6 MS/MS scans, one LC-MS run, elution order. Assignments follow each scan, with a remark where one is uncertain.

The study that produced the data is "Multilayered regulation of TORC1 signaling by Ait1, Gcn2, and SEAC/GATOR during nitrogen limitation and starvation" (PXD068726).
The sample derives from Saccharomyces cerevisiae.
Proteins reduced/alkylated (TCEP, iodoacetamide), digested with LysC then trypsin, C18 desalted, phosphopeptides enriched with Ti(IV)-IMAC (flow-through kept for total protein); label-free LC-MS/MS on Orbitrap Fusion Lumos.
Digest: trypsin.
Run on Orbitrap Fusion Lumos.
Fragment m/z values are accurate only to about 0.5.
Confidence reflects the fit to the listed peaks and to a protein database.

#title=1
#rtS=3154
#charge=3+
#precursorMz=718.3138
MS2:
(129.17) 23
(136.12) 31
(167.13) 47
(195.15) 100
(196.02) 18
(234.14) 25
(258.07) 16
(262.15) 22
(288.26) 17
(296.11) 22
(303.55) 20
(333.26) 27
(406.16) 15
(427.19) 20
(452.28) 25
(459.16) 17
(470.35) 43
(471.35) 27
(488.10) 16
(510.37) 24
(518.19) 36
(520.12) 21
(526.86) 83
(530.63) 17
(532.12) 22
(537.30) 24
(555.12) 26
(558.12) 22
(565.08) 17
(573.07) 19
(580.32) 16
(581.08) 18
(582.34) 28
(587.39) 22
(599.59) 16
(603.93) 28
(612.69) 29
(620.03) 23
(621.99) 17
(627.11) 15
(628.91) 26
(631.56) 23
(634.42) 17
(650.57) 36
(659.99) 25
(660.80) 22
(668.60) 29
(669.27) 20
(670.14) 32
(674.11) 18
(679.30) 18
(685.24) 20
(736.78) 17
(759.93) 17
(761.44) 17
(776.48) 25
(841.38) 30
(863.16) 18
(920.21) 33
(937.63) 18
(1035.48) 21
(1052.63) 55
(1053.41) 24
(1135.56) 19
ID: GHTSSISSYT[+79.9663]PNQNEHASR (prob. 75%); alternatively GHTSSISS[+79.9663]YTPNQNEHASR (prob. 10%); alternatively GHTSSIS[+79.9663]SYTPNQNEHASR (prob. 5%)
The doubt is over which residue is modified.
Peak assignments for the leading candidate:
- 195.15: b2
- 526.86: y9^2+
- 1052.63: y9
- 167.13: a2
- 470.35: y4
- 670.14: b7
- 136.12: immonium Y
- 841.38: y7
- 582.34: y5-NH3
- 333.26: y3
- 631.56: b17^3+
- 262.15: y2
- 296.11: b3
- 1135.56: y10-H3PO4
- 599.59: y5 or b11^2+

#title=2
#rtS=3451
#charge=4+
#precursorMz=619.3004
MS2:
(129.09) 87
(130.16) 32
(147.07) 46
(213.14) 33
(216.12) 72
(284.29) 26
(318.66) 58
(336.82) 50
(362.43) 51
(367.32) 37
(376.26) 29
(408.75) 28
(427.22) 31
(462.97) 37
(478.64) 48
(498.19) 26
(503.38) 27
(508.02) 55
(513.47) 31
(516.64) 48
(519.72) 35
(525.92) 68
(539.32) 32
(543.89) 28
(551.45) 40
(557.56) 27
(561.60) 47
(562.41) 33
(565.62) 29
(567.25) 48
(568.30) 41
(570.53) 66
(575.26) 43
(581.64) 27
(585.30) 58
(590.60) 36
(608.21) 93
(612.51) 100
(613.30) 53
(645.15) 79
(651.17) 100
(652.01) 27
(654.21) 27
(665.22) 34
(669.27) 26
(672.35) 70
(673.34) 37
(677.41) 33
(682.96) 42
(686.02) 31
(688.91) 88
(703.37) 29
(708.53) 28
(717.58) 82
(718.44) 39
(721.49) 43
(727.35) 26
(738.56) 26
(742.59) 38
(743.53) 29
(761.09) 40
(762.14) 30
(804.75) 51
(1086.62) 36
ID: ETERS[+79.9663]PSSSPIHNATKPEEAVK (prob. 70%); alternatively ET[+79.9663]ERSPSSSPIHNATKPEEAVK (prob. 20%)
The doubt is over which residue is modified.
Peak assignments for the leading candidate:
- 612.51: y11^2+
- 129.09: y1-H2O
- 717.58: y13^2+
- 672.35: y6
- 585.30: b5-H3PO4
- 804.75: y15^2+
- 147.07: y1
- 575.26: y5
- 761.09: y14^2+
- 673.34: y6 isotope
- 1086.62: y10
- 565.62: y16^3+
- 708.53: y13-H2O^2+
- 408.75: y11^3+
- 543.89: y10^2+
- 738.56: b14-H3PO4^2+
- 498.19: b4-H2O
- 669.27: y12^2+

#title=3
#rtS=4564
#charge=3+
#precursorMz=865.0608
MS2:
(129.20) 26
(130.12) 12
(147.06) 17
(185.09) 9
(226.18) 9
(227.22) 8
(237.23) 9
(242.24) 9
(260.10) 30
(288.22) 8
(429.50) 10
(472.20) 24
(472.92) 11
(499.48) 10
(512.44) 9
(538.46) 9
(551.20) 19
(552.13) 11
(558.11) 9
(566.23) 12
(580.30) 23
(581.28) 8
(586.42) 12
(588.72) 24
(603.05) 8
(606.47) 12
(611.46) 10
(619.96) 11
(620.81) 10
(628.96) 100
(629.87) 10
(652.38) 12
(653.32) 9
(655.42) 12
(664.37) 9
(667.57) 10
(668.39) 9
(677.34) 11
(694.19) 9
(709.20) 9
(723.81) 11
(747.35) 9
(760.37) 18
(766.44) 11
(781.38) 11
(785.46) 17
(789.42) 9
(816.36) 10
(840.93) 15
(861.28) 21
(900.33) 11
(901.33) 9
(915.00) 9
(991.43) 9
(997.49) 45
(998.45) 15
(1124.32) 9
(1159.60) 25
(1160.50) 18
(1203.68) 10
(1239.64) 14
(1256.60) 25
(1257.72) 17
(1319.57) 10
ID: IKS[+79.9663]STS[+79.9663]VQSSATPPSNTSSNPDIK (prob. 15%); alternatively IKSS[+79.9663]TS[+79.9663]VQSSATPPSNTSSNPDIK (prob. 10%); alternatively IKS[+79.9663]S[+79.9663]TSVQSSATPPSNTSSNPDIK (prob. 10%); alternatively IKSSTS[+79.9663]VQSS[+79.9663]ATPPSNTSSNPDIK (prob. 5%)
The doubt is over which residue is modified.
Peak assignments for the leading candidate:
- 628.96: y12^2+
- 260.10: y2
- 1159.60: y11
- 1256.60: y12
- 472.20: y4
- 580.30: b5-NH3 or y11^2+
- 861.28: y8
- 760.37: y7
- 1160.50: y11 isotope
- 147.06: y1
- 1257.72: y12 isotope
- 586.42: y5
- 766.44: b14^2+
- 242.24: b2
- 991.43: b8

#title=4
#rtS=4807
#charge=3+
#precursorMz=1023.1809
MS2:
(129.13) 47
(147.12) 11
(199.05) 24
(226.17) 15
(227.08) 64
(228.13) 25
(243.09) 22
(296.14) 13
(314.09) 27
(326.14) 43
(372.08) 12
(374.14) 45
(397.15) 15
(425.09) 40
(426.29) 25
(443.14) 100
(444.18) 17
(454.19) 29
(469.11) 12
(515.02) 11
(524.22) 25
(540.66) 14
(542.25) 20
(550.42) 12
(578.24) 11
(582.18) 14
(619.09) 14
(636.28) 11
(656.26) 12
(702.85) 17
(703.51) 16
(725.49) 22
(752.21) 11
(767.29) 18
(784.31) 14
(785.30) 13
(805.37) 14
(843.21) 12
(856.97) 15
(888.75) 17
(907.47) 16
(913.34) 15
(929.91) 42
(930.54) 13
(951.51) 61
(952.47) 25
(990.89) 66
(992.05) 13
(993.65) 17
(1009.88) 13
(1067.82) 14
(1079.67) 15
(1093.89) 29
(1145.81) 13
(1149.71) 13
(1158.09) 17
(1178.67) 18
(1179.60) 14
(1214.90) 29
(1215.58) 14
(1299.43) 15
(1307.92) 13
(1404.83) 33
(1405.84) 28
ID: [+42.0106]-S[+79.9663]DSEVNQEAKPEVKPEVKPETHINLK (prob. 50%); alternatively [+42.0106]-SDS[+79.9663]EVNQEAKPEVKPEVKPETHINLK (prob. 50%)
The doubt is over which residue is modified.
Peak assignments for the leading candidate:
- 443.14: b4-H3PO4
- 990.89: prec-H3PO4^3+
- 227.08: b2-H3PO4
- 951.51: y8
- 129.13: y1-H2O
- 374.14: y3
- 929.91: y16^2+
- 1404.83: y12 or b24^2+
- 1093.89: y19^2+
- 1214.90: y21^2+
- 314.09: b3-H3PO4
- 952.47: y8 isotope
- 725.49: y6
- 243.09: y2-NH3
- 542.25: b5-H3PO4
- 767.29: y13^2+
- 1178.67: y10
- 993.65: y17^2+
- 702.85: y12^2+
- 444.18: b4-H3PO4 isotope
- 1158.09: y20^2+
- 1079.67: y9
- 913.34: b8-H3PO4
- 784.31: b7-H3PO4
- 1179.60: y10 isotope
- 1307.92: y11
- 656.26: b6-H3PO4
- 147.12: y1

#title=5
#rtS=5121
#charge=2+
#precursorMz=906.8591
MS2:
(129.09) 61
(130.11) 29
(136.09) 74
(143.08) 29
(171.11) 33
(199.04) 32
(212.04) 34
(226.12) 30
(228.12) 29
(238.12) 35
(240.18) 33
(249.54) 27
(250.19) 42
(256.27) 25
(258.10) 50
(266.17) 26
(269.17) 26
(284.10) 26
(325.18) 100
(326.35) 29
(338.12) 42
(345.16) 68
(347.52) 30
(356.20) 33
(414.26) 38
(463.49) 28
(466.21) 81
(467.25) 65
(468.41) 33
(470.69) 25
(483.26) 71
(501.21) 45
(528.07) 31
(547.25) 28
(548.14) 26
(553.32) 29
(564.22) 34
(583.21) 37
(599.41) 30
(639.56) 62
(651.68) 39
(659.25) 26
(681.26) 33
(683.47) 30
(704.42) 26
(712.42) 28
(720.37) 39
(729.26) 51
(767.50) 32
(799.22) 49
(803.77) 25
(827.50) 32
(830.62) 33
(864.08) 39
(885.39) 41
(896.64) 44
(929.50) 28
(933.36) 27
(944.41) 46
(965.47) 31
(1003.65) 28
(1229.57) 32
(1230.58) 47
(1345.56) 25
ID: SSTINNDS[+79.9663]DSLSS[+79.9663]PTK (prob. 55%); alternatively SSTINNDSDS[+79.9663]LSS[+79.9663]PTK (prob. 15%); alternatively S[+79.9663]STINNDSDSLSS[+79.9663]PTK (prob. 10%)
The doubt is over which residue is modified.
Peak assignments for the leading candidate:
- 345.16: y3
- 129.09: y1-H2O
- 258.10: b3-H2O
- 799.22: y7
- 501.21: y5-H3PO4
- 720.37: y13-H3PO4^2+
- 414.26: y4-H3PO4
- 599.41: y5 or b6-H2O
- 712.42: y6

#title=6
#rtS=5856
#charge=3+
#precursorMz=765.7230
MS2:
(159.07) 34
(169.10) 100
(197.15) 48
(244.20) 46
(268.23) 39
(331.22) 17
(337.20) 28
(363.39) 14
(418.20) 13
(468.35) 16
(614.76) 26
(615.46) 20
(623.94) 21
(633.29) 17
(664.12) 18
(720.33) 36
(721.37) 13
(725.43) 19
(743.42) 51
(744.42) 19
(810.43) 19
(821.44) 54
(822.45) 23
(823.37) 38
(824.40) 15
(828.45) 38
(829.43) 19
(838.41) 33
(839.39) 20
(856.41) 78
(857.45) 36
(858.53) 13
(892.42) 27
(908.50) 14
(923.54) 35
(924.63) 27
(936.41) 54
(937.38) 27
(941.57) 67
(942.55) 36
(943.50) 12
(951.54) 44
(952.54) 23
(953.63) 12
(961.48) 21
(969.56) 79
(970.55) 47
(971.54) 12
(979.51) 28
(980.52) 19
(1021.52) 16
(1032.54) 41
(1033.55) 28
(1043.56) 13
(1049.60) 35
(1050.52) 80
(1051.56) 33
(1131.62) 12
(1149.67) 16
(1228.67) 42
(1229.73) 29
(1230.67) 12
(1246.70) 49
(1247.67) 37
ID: RNQSS[+79.9663]LGLIPVASATSNTSSPK (prob. 55%); alternatively RNQS[+79.9663]SLGLIPVASATSNTSSPK (prob. 40%)
The doubt is over which residue is modified.
Peak assignments for the leading candidate:
- 1050.52: y11
- 821.44: y8
- 936.41: b8
- 1246.70: y13
- 244.20: y2
- 951.54: b9-H3PO4
- 823.37: b7
- 1247.67: y13 isotope
- 720.33: y7
- 1049.60: b9
- 1051.56: y11 isotope
- 838.41: b8-H3PO4
- 979.51: y10
- 937.38: b8 isotope
- 892.42: y9
- 822.45: y8 isotope
- 952.54: b9-H3PO4 isotope
- 961.48: y10-H2O
- 839.39: b8-H3PO4 isotope
- 725.43: b7-H3PO4
- 980.52: y10 isotope
- 331.22: y3
- 633.29: y6
- 1149.67: y12
- 1021.52: a9 or y21-H3PO4^2+
- 468.35: b4-H2O
- 824.40: b7 isotope
- 908.50: a8
- 363.39: b7-H3PO4^2+
- 721.37: y7 isotope
- 418.20: y4
- 1131.62: y12-H2O